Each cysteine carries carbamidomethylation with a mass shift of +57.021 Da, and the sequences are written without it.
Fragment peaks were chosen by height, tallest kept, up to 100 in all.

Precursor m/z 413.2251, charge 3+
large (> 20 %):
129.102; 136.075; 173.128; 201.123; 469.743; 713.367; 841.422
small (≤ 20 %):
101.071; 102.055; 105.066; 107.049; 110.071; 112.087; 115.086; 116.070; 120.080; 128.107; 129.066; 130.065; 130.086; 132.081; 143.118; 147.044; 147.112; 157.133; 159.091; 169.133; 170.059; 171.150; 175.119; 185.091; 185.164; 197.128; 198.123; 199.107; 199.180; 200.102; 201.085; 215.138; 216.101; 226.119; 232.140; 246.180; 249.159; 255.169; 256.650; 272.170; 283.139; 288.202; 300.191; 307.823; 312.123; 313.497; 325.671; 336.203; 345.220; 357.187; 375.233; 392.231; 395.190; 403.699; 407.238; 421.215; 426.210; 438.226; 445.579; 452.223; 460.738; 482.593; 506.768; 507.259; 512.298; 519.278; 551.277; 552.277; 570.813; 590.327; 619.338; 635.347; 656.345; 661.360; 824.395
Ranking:
1) SIVPQGGSHSLR	very strong, 99%
Modified residues: none
Elemental formula: C52H88N18O17
Error: -3.2 ppm
Explained intensity: 66%
Bond coverage: 9 of 11
Measured neutral mass: 1236.653 Da
Annotation: 101.071 is Q immonium, 110.071 is H immonium, 112.087 is R-NH3 immonium, 169.133 is int. VP-CO, 173.128 is a_2, 175.119 is y_1, 197.128 is int. VP, 198.123 is int. PQ-CO, 201.123 is b_2, 226.119 is int. PQ, 256.650 is y_4²⁺, 283.139 is int. PQG, 288.202 is y_2, 300.191 is b_3, 313.497 is y_9³⁺, 357.187 is y_7²⁺, 375.233 is y_3, 421.215 is y_8²⁺, 460.738 is y_9-H2O²⁺, 469.743 is y_9²⁺, 512.298 is y_4, 519.278 is y_10²⁺, 619.338 is parent²⁺, 656.345 is y_6, 713.367 is y_7, 824.395 is y_8-NH3, 841.422 is y_8

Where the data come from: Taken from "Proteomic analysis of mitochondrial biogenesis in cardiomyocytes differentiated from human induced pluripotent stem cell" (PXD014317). Species listed for the study: Homo sapiens and Mus musculus. The study asks which mitochondrial pathways and regulators change during differentiation and maturation of cardiomyocytes derived from human induced pluripotent stem cells. Mitochondria-enriched protein extracts from cardiomyocytes made from cardiac-fibroblast- or dermal-fibroblast-derived iPSC lines were profiled at several differentiation days (about 12 to 115), and neonatal and adult mouse hearts were profiled for comparison. Recorded for this sample: material: iPSC-derived cardiomyocytes; time: day 105 of differentiation; extract: mitochondria-enriched protein extract. The protease here was trypsin. These spectra were measured on Q Exactive.